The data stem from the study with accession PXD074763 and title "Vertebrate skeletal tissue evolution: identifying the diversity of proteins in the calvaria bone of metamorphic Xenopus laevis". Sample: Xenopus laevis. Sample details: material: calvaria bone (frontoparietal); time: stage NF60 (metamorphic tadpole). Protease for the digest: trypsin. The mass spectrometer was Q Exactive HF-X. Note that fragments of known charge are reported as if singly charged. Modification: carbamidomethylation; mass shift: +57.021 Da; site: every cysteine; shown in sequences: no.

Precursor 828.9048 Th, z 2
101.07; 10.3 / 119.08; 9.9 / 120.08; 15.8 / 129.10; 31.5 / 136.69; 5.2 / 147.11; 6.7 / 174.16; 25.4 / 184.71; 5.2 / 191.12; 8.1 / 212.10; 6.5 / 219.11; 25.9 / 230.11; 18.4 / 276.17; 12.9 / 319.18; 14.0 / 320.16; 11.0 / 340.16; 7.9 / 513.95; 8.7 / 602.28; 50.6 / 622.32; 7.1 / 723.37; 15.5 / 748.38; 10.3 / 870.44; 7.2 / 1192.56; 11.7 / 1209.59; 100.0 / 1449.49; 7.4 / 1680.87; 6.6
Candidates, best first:
  FATQPNQFTFQEAK (prob. 99%)
Modifications: none; Molecular formula: C76H109N19O23; Backbone bonds with an ion: 7 of 13; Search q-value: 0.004; Termini: one end was not made by the enzyme
Peak assignments: 1209.59: y10 | 129.10: y1-H2O | 219.11: b2 | 230.11: internal TQ | 120.08: immonium F | 723.37: y6 | 1192.56: y10-NH3 | 320.16: b3 | 101.07: immonium Q | 191.12: a2 | 340.16: internal QPN | 870.44: y7 | 622.32: y5 | 147.11: y1 | 212.10: internal PN